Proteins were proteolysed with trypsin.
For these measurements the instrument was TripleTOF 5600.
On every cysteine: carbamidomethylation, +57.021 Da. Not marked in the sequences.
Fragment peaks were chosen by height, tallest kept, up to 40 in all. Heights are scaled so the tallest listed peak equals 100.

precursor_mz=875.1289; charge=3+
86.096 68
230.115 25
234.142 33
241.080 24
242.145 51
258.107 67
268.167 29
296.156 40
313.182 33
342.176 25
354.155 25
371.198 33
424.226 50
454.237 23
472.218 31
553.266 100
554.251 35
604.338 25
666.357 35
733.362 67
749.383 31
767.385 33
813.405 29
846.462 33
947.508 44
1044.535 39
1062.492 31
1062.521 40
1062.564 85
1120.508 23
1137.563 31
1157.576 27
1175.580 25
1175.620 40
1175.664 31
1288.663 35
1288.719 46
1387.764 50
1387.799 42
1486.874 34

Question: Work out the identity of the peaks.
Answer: y2 at 234.142, y5 at 604.338, y6 at 733.362, y7 at 846.462, y8 at 947.508, y9 at 1062.521, y10 at 1175.620, y11 at 1288.719, y12 at 1387.764, b3 at 296.156, b4 at 424.226, b5 at 553.266, b6 at 666.357, b7 at 767.385, b10 at 1137.563, y9-H2O at 1044.535, b7-H2O at 749.383, b10-NH3 at 1120.508, a3 at 268.167, TQ internal at 230.115, QE internal at 258.107, NQV internal at 342.176, TQNQ internal at 472.218, L/I immonium at 86.096

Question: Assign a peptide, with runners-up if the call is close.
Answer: (-17.03)-QALQELTQNQVVLLDTLEQEISK
Reliability: 0.99
Not ruled out: none in contention

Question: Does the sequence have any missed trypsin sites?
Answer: Missed sites: 0.

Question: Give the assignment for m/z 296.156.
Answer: m/z 296.156 is due to b3, that is, the first 3 residues (QAL), charge 1+.